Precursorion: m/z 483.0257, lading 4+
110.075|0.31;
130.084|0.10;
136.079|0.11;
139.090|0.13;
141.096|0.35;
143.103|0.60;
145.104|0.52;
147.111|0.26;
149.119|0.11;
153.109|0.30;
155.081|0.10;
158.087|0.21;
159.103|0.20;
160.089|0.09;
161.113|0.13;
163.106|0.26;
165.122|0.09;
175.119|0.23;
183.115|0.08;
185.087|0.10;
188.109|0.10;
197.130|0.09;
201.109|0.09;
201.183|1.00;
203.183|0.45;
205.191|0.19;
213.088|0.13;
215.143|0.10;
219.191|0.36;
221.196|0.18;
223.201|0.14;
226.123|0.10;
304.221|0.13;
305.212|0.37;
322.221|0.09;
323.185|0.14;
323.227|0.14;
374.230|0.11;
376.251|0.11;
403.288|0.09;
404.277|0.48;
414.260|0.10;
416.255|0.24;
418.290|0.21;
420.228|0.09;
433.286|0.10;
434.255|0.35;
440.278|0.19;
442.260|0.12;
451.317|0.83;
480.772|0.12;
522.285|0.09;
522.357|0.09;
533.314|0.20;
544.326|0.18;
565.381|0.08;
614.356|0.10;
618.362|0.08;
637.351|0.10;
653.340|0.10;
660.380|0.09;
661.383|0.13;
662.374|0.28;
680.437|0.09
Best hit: [iTRAQ8plex]-LRQEEPQSLQAAVR
Match probability: 90%
Modified residues: an iTRAQ 8-plex tag on the N-terminus; Error: -0.5 ppm; Bonds covered: 5 of 13; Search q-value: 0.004; Protein match: Protein PML (PML, P29590); Location: 359-372
Assignments: [(175.12, "y1"), (416.26, "y4"), (544.33, "y5"), (418.29, "b1"), (480.77, "b5^2+"), (305.21, "intact tag")]

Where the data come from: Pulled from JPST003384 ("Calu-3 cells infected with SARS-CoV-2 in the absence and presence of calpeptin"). The analysed material came from Homo sapiens. Experimental condition: strain: Calu-3; material: cells. Protein cleavage by trypsin. MS instrument: TripleTOF 5600.